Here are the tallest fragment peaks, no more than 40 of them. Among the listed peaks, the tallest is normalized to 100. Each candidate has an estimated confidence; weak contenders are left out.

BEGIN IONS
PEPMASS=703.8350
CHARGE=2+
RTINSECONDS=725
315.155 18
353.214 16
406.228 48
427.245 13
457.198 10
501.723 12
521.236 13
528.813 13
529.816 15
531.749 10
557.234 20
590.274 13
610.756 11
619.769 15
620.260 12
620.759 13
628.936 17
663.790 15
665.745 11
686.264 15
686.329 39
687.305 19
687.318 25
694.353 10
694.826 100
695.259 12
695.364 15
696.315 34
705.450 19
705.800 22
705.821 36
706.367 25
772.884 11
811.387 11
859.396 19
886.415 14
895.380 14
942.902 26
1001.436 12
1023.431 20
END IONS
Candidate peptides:
- SRQWQAEDGTTK (confidence 90%)
Mods: none | Elemental formula: C58H91N19O22 | Precursor mass error: -2.2 ppm | Backbone bonds with an ion: 3 of 11 | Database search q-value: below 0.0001
Peak labels: 406.228 = y4; 686.329 = b5; 694.826 = prec-H2O++; 886.415 = b7; 1001.436 = b8

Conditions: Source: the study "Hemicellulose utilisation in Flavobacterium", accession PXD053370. The sample was taken from Flavobacterium sp. F52. The enzyme used for digestion was trypsin. The mass spectrometer was Orbitrap Fusion.